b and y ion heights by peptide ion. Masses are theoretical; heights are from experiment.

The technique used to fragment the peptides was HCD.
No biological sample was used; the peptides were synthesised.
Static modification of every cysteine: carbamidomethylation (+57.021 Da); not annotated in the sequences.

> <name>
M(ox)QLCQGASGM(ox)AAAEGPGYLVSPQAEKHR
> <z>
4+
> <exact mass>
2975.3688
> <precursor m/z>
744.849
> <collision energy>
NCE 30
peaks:
175.119(20) (y1)
276.101(22) (b2)
312.178(11) (y2)
389.185(17) (b3)
433.236(9) (y7++)
476.752(6) (y8++)
494.600(11) (y13+++)
549.216(42) (b4)
569.315(8) (y4)
580.301(6) (y16+++)
582.828(7) (y10++)
677.275(9) (b5)
734.296(15) (b6)
741.397(61) (y13++)
769.907(100) (y14++)
805.333(21) (b7)
834.429(63) (y15++)
865.464(38) (y7)
869.947(95) (y16++)
905.466(70) (y17++)
940.984(42) (y18++)
949.387(23) (b9)
952.496(52) (y8)
1051.564(28) (y9)

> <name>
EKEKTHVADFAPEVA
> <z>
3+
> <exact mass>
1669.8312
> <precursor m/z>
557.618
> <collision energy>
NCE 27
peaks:
189.123(15) (y2)
258.145(1) (b2)
387.187(1) (b3)
415.219(4) (y4)
462.251(1) (b8++)
515.282(1) (b4)
519.764(1) (b9++)
593.299(6) (b10++)
616.330(1) (b5)
628.817(67) (b11++)
633.324(1) (y6)
677.344(7) (b12++)
741.865(100) (b13++)
753.389(1) (b6)
791.399(7) (b14++)
852.457(1) (b7)
923.495(1) (b8)
1038.521(1) (b9)
1185.590(1) (b10)
1256.627(5) (b11)

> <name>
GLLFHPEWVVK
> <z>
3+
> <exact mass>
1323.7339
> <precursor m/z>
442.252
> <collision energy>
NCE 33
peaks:
147.113(38) (y1)
171.113(29) (b2)
173.128(1) (y3++)
246.181(24) (y2)
284.197(2) (b3)
345.250(7) (y3)
379.216(10) (y6++)
447.745(64) (y7++)
521.279(10) (y8++)
531.329(17) (y4)
568.324(1) (b5)
577.821(14) (y9++)
660.372(6) (y5)
757.424(100) (y6)
794.420(1) (b7)
894.483(9) (y7)
1041.552(1) (y8)

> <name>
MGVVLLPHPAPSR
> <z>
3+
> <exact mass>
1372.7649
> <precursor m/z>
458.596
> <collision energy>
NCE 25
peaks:
189.069(46) (b2)
264.150(9) (y5++)
288.138(40) (b3)
332.680(26) (y6++)
359.204(15) (y3)
381.206(84) (y7++)
437.748(26) (y8++)
494.290(73) (y9++)
527.294(68) (y5)
543.825(92) (y10++)
593.359(24) (y11++)
613.374(6) (b6)
621.870(68) (y12++)
664.353(9) (y6)
761.405(100) (y7)
874.489(11) (y8)
987.573(9) (y9)

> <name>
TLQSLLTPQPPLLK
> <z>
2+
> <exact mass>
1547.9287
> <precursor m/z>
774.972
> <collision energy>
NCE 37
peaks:
147.113(12) (y1)
215.139(16) (b2)
260.197(4) (y2)
343.198(6) (b3)
430.230(4) (b4)
470.334(9) (y4)
567.386(100) (y5)
757.445(4) (b7)
792.498(25) (y7)
893.545(17) (y8)
1006.630(8) (y9)
1119.714(3) (y10)

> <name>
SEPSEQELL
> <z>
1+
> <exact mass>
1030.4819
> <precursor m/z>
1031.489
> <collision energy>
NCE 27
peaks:
217.082(1) (b2)
245.186(1) (y2)
314.135(9) (b3)
374.229(1) (y3)
502.287(11) (y4)
530.209(5) (b5)
631.330(2) (y5)
658.268(13) (b6)
787.310(33) (b7)
815.415(100) (y7)
900.395(34) (b8)

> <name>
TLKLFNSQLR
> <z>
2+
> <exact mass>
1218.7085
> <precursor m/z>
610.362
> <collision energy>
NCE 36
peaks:
175.119(12) (y1)
215.139(8) (b2)
288.203(3) (y2)
343.234(3) (b3)
416.262(3) (y3)
456.318(14) (b4)
503.294(32) (y4)
503.296(32) (y8++)
559.838(1) (y9++)
603.386(1) (b5)
617.337(26) (y5)
764.405(97) (y6)
877.489(100) (y7)
1005.584(39) (y8)
1118.668(1) (y9)

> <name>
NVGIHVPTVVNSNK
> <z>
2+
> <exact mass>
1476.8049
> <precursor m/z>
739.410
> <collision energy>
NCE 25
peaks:
147.113(4) (y1)
214.119(13) (b2)
261.156(6) (y2)
271.140(18) (b3)
348.188(5) (y3)
384.224(11) (b4)
462.231(9) (y4)
479.272(1) (y9++)
508.798(1) (b10++)
521.283(27) (b5)
547.801(23) (y10++)
561.299(6) (y5)
565.819(1) (b11++)
604.343(5) (y11++)
609.336(2) (b12++)
620.352(65) (b6)
632.854(39) (y12++)
660.367(1) (y6)
666.357(1) (b13++)
682.388(9) (y13++)
717.404(2) (b7)
761.415(1) (y7)
818.452(1) (b8)
858.468(100) (y8)
917.520(7) (b9)
957.536(24) (y9)
1016.589(10) (b10)
1094.595(38) (y10)
1130.632(7) (b11)
1207.679(2) (y11)
1217.664(3) (b12)
1264.701(8) (y12)
1331.707(3) (b13)

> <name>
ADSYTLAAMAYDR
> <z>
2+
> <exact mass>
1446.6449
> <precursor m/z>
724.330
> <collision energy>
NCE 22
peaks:
175.119(3) (y1)
187.071(5) (b2)
274.103(11) (b3)
290.146(7) (y2)
437.167(5) (b4)
453.209(19) (y3)
524.246(29) (y4)
538.214(14) (b5)
587.782(4) (y10++)
631.298(5) (y11++)
651.298(19) (b6)
655.287(45) (y5)
722.336(17) (b7)
726.324(74) (y6)
793.373(13) (b8)
797.361(100) (y7)
910.445(53) (y8)
924.413(6) (b9)
995.450(4) (b10)
1011.493(55) (y9)
1158.514(2) (b11)
1174.556(8) (y10)
1261.588(6) (y11)